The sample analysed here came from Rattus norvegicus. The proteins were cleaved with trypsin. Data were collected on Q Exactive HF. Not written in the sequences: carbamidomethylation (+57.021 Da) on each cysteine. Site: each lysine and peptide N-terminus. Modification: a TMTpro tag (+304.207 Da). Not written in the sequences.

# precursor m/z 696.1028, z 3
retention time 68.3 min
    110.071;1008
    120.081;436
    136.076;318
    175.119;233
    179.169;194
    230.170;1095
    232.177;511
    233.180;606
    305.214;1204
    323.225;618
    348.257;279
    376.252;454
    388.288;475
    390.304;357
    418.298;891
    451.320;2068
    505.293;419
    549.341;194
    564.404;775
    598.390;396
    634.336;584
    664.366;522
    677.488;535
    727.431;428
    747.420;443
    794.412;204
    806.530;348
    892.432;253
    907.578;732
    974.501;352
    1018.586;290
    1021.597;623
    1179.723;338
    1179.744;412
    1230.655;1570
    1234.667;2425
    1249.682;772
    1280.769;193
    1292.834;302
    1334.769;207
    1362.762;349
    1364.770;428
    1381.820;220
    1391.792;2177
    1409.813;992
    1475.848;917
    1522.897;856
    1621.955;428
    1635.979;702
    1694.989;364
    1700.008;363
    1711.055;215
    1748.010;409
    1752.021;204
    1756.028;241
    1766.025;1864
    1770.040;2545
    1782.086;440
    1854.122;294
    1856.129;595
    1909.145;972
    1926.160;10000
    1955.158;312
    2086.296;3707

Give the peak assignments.
y(1) (451.320), y(2) (564.404), y(3) (677.488), y(4) (806.530), y(5) (907.578), y(9) (1711.055), b(1) (376.252), b(2) (505.293), b(3) (634.336), b(4) (747.420), b(5) (1179.723), b(6) (1280.769), b(7) (1409.813), b(8) (1522.897), b(9) (1635.979), b(7)-H2O (1391.792), a(1) (348.257), a(7) (1381.820), prec (2086.296), cleaved tag (305.214)

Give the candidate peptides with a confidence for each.
AEELKTELLK [high, 99%]

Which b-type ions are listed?
b1, b2, b3, b4, b5, b6, b7, b8 and b9.

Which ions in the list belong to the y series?
y1, y2, y3, y4, y5 and y9.